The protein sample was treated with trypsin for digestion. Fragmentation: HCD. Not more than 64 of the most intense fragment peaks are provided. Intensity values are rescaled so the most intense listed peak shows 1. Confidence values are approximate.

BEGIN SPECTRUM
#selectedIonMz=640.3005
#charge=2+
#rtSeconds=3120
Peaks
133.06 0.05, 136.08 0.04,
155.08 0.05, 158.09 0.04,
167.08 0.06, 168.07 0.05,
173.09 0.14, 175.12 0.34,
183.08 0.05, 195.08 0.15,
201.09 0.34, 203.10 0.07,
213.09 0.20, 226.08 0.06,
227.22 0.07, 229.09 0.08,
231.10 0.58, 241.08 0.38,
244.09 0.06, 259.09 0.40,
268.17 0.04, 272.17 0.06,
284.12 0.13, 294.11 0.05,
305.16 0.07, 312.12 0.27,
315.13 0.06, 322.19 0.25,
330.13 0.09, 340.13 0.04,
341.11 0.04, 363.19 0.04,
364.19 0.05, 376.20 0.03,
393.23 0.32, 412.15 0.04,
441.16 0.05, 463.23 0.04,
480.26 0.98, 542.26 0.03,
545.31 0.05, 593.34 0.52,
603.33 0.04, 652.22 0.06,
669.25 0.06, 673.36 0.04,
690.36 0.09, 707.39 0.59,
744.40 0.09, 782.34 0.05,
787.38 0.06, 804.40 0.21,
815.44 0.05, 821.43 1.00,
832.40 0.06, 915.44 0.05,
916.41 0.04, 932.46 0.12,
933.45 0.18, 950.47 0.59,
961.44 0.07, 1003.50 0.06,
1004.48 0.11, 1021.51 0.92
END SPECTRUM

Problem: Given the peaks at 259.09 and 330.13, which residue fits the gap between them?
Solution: The step is 71.04; alanine (A) has residue mass 71.04 and matches it.

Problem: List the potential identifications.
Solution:
1. EEAENNLSAFR (prob. 0.99)

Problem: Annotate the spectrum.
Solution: 158.09 (y1-NH3) | 173.09 (int EA-CO) | 175.12 (y1) | 183.08 (int EA-H2O) | 201.09 (int EA) | 226.08 (int EN-H2O) | 229.09 (int NN) | 231.10 (a2) | 241.08 (b2-H2O) | 244.09 (int EN) | 259.09 (b2) | 305.16 (y2-NH3) | 312.12 (b3-H2O) | 315.13 (int AEN) | 322.19 (y2) | 330.13 (b3) | 376.20 (y3-NH3) | 393.23 (y3) | 441.16 (b4-H2O) | 463.23 (y4-NH3) | 480.26 (y4) | 593.34 (y5) | 669.25 (b6-H2O) | 690.36 (y6-NH3) | 707.39 (y6) | 782.34 (b7-H2O) | 804.40 (y7-NH3) | 821.43 (y7) | 932.46 (y8-H2O) | 933.45 (y8-NH3) | 950.47 (y8) | 1003.50 (y9-H2O) | 1004.48 (y9-NH3) | 1021.51 (y9)

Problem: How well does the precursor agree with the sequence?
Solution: Error +1.9 ppm vs. calculated m/z 640.2993.

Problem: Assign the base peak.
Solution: The m/z 821.43 peak is y7, meaning the last 7 residues (NNLSAFR), charge 1+.

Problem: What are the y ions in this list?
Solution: y1, y2, y3, y4, y5, y6, y7, y8 and y9.